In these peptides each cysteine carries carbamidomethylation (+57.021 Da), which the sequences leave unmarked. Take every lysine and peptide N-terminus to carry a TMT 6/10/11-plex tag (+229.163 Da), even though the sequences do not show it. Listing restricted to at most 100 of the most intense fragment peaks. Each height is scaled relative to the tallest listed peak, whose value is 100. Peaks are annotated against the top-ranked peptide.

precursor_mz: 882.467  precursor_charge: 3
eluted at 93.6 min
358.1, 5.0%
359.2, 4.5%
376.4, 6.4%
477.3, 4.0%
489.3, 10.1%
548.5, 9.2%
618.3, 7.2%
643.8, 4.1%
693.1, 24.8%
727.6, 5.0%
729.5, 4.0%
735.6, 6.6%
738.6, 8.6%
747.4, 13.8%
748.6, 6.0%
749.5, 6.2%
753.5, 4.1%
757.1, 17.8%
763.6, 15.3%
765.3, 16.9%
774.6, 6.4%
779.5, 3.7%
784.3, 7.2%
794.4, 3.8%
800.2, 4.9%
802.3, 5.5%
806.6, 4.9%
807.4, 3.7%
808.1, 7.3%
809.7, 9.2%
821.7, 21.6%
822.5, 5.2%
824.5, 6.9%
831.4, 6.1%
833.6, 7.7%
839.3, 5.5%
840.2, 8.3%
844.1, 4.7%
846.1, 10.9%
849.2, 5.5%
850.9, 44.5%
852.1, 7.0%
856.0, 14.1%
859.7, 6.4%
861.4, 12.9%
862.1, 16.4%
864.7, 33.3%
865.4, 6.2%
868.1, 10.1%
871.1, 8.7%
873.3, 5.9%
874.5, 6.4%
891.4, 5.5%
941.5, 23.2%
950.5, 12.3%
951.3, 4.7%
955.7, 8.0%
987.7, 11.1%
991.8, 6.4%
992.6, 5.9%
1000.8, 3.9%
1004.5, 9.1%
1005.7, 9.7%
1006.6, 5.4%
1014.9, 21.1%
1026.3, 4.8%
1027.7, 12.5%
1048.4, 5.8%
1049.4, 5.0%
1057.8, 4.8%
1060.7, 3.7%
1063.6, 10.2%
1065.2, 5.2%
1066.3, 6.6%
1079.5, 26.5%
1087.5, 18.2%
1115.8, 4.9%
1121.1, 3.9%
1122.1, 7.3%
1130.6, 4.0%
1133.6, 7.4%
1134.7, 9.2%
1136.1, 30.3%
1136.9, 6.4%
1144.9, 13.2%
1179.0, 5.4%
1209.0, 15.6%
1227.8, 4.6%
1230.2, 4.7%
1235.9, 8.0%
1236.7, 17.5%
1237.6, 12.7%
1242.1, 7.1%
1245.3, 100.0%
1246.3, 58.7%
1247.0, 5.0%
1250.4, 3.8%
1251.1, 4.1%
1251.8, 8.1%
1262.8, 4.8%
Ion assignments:
y1: 376.4
y2: 489.3
y6: 1004.5
y7: 1133.6
y13++: 1087.5
b4: 765.3
b5: 864.7
b6: 1027.7
b7++: 693.1
b8++: 757.1
b9++: 821.7
b11++: 950.5
b12++: 1014.9
y4-H2O: 729.5
y4 or b4-H2O: 747.4
y12++ or b12-H2O++: 1005.7
Putative peptide: ENYEVYKQEQEEELK 0.99
Modifications: only the fixed ones; Chemical formula: C109[13C]12H188N23[15N]3O39; Explained intensity: 22%; Bond coverage: 11 of 14; Protein: DnaJ homolog subfamily C member 25 (Dnajc25, A2ALW5)

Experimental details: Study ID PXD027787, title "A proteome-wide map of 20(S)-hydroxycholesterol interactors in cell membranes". Organism(s): Mus musculus. Recorded for this sample: strain: NIH3T3; material: cell lysate; extract: biotinylated 20(S)-hydroxycholesterol probe pulldown; method: TMT6plex labelling, real-time search. Peptides were produced with trypsin as the protease. Spectra were acquired by CID fragmentation. Fragment masses are of low resolution, good to about 0.5 m/z.